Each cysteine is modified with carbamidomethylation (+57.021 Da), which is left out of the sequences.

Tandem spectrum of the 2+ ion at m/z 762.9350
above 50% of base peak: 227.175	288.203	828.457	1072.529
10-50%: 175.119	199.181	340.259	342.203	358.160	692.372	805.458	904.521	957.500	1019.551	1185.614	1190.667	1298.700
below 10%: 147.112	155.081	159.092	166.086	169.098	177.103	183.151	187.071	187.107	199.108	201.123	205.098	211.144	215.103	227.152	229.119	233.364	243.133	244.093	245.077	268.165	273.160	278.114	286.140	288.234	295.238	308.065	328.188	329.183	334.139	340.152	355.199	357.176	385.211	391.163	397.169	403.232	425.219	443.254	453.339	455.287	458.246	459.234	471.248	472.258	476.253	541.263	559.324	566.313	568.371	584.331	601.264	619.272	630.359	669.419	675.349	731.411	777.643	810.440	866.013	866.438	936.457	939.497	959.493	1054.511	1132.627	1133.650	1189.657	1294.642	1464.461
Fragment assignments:
| m/z | ion |
|---|---|
| 175.119 | y1 |
| 288.203 | y2 |
| 403.232 | y3 |
| 559.324 | y5 |
| 630.359 | y6 |
| 731.411 | y7 |
| 828.457 | y8 |
| 957.500 | y9 |
| 1072.529 | y10 |
| 1185.614 | y11 |
| 1298.700 | y12 |
| 227.175 | b2 |
| 340.259 | b3 |
| 453.339 | b4 |
| 568.371 | b5 |
| 939.497 | y9-H2O |
| 1054.511 | y10-H2O |
| 199.181 | a2 |
| 187.107 | internal VD-CO |
| 199.108 | internal PT |
| 201.123 | internal LD-CO |
| 215.103 | internal VD |
| 229.119 | internal LD |
| 245.077 | internal DE |
| 328.188 | internal VDI |
| 329.183 | internal TAGV |
| 340.152 | internal LDE-H2O |
| 342.203 | internal LLD |
| 358.160 | internal LDE |
| 385.211 | internal GVDI |
| 455.287 | internal LLLD |
| 471.248 | internal LLDE |
| 541.263 | internal PTAGVD |
First choice: LLLLDEPTAGVDIR
Match probability: 0.99
Could also be: none
Modifications: none; Elemental formula: C68H117N17O22; Bond coverage: 11 of 13; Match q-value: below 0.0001; Observed mass: 1523.855 Da; Residues the ladder does not order: G10-V11

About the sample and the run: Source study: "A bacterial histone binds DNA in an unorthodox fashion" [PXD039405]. The sample: organism: Bdellovibrio bacteriovorus; material: cells; extract: whole cell extract; method: Q Exactive, HCD, 120 min gradient. The peptides come from proteins digested with trypsin. These are HCD spectra.